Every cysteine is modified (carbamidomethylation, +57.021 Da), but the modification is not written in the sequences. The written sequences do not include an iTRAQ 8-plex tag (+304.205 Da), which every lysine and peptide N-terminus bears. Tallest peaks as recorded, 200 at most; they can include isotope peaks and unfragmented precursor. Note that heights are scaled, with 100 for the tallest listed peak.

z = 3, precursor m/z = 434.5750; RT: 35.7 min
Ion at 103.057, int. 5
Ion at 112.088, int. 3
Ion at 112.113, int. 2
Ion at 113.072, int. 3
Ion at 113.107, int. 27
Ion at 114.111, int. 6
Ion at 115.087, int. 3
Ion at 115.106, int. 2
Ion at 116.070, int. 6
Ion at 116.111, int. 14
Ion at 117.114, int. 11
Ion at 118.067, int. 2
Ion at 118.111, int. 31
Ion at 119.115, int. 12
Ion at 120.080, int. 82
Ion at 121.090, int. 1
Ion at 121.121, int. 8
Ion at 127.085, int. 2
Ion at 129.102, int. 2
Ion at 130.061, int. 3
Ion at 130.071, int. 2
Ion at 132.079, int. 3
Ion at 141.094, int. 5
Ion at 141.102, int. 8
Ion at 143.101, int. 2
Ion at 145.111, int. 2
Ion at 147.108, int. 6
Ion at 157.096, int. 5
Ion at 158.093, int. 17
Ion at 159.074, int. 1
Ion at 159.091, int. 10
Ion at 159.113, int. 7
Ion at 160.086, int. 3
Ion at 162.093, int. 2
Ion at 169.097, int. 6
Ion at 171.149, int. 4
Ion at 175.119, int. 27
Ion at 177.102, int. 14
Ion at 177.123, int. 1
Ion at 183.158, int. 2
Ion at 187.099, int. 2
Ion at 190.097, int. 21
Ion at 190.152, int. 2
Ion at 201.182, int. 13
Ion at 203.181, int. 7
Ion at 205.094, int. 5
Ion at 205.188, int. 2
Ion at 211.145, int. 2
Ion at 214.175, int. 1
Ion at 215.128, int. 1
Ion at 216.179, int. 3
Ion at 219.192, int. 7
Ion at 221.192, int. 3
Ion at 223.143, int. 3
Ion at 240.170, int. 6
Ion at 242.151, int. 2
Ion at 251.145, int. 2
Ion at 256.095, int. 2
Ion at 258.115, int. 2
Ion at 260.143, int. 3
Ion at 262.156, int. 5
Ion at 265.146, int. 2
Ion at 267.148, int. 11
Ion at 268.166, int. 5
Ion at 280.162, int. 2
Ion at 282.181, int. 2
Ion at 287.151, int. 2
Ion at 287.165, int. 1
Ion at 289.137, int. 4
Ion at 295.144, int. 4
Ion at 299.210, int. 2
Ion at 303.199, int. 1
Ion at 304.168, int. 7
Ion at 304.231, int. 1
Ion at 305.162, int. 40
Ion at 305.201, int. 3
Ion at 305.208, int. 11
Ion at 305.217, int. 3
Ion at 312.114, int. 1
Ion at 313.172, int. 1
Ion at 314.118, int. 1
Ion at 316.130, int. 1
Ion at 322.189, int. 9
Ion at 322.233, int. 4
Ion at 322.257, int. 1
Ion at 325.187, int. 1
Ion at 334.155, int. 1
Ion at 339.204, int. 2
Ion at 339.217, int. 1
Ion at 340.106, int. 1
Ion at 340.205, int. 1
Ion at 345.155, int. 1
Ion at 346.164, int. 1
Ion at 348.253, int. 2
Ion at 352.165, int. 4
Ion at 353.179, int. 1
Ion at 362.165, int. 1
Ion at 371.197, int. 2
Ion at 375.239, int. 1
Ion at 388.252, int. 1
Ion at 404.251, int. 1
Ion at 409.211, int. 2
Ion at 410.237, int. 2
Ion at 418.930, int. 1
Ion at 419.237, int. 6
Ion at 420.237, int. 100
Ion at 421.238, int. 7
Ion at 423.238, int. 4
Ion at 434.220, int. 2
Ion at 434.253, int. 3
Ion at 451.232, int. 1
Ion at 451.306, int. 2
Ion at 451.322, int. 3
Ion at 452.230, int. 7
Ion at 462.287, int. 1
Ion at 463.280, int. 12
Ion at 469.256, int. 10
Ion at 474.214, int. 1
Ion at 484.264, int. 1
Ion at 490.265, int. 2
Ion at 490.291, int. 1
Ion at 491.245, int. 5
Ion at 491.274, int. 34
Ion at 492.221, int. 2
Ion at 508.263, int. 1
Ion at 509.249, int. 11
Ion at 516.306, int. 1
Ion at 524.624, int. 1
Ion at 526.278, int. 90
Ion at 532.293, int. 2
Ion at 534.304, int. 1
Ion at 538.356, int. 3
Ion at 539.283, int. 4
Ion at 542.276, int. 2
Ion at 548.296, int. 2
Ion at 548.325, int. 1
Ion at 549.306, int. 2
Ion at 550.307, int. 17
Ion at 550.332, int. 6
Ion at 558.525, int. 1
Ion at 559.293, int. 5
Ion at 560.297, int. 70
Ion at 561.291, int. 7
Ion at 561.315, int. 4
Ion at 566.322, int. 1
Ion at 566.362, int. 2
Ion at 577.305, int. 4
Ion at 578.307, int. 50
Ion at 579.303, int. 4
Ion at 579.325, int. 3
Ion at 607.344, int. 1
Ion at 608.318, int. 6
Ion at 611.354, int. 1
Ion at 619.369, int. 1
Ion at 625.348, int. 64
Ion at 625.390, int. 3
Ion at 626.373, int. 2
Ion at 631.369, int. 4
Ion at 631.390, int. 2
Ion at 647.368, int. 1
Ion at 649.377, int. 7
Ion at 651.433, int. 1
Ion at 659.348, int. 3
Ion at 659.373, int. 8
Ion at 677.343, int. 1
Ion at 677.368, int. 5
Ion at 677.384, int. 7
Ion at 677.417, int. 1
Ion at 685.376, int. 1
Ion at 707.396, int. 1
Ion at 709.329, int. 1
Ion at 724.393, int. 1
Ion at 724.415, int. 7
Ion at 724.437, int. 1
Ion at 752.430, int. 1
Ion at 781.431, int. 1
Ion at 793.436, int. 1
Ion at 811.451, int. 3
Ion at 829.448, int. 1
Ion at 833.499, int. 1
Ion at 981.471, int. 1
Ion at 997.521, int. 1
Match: DASVVGFFR, 0.99
Elemental formula: C53[13C]7H92N15[15N]O16
Share of listed intensity explained: 61%
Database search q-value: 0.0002
Source protein: Protein disulfide-isomerase A3 (Pdia3, P27773)
Protein positions: 153-161
Organism: Mus musculus
Observed mass: 1300.703 Da
Order taken from the database: none
Labelled peaks:
  112.088 R-NH3 immonium
  113.107 reporter
  114.111 reporter
  115.106 reporter
  116.111 reporter
  117.114 reporter
  118.111 reporter
  119.115 reporter
  121.121 reporter
  129.102 internal VG-CO
  157.096 internal VG
  158.093 y1-NH3
  175.119 y1
  267.148 internal FF-CO
  295.144 internal FF
  304.168 internal VGF
  305.162 y2-NH3
  313.172 y5(2+)
  322.189 y2
  352.165 internal GFF
  420.237 b1
  421.238 b1 13C
  451.232 internal VGFF
  452.230 y3-NH3
  463.280 a2
  469.256 y3
  491.274 b2
  509.249 y4-NH3
  526.278 y4
  550.307 a3
  560.297 b3-H2O
  578.307 b3
  608.318 y5-NH3
  625.348 y5
  659.373 b4-H2O
  677.384 b4
  707.396 y6-NH3
  724.415 y6
  793.436 y7-H2O
  811.451 y7

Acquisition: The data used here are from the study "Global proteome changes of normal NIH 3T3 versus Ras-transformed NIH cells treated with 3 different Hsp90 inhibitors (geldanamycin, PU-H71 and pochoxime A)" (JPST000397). Species sampled: Mus musculus. An isogenic pair of normal and Ras-transformed NIH-3T3 mouse fibroblasts was used to test how three chemically different Hsp90 inhibitors (geldanamycin, PU-H71, pochoxime A) change the proteome, and whether transformed cells are more sensitive. Cells were treated at IC25 doses or with DMSO for 24 h, and the eight conditions were multiplexed with iTRAQ 8-plex in three biological experiments, each fractionated before LC-MS/MS. Proteins were digested with trypsin. These spectra were measured on TripleTOF 5600.